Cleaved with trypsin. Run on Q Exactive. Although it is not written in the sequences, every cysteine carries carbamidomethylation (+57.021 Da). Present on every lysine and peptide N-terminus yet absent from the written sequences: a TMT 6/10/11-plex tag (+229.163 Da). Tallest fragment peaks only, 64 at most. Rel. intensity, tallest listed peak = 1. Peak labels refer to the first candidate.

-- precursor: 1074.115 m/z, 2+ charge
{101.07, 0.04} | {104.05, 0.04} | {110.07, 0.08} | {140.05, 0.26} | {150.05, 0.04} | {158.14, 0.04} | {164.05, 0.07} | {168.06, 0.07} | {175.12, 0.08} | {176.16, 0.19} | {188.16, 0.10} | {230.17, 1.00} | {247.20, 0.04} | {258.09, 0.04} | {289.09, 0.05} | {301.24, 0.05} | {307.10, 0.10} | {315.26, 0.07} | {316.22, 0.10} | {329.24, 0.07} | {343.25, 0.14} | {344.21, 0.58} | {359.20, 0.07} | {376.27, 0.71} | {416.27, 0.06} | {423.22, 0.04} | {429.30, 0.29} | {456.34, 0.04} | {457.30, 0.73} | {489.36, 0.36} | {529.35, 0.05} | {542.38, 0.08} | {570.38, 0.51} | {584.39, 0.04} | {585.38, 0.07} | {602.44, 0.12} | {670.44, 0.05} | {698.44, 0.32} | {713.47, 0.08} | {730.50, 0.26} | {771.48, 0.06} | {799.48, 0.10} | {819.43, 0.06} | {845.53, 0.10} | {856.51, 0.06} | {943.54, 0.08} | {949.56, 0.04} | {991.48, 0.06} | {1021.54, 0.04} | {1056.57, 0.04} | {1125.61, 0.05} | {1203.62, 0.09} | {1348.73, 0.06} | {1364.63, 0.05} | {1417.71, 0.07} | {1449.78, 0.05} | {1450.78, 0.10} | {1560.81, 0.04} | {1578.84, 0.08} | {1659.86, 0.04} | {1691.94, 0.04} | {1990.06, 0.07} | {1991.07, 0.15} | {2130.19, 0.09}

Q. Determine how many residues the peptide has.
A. The peptide has 15 residues.

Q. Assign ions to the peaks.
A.
| m/z | ion |
|---|---|
| 376.27 | y1 |
| 489.36 | y2 |
| 602.44 | y3 |
| 730.50 | y4 |
| 845.53 | y5 |
| 1348.73 | y10 |
| 1449.78 | y11 |
| 344.21 | b1 |
| 457.30 | b2 |
| 570.38 | b3 |
| 698.44 | b4 |
| 799.48 | b5 |
| 856.51 | b6 |
| 943.54 | b7 |
| 1203.62 | b9 |
| 1417.71 | b11 |
| 713.47 | y4-NH3 |
| 1560.81 | y12-NH3 |
| 1056.57 | b8-H2O |
| 316.22 | a1 |
| 429.30 | a2 |
| 542.38 | a3 |
| 670.44 | a4 |
| 101.07 | imm Q |
| 104.05 | imm M |
| 230.17 | intact tag |

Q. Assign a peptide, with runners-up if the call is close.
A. NLIQTGSMEVDQIIK
Estimated probability: 99%
Next best: none found

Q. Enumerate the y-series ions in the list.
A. y1, y2, y3, y4, y5, y10 and y11.

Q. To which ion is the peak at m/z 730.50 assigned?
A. m/z 730.50, ion y4, the last 4 residues (QIIK), charge 1+.

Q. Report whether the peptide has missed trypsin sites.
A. No site was missed.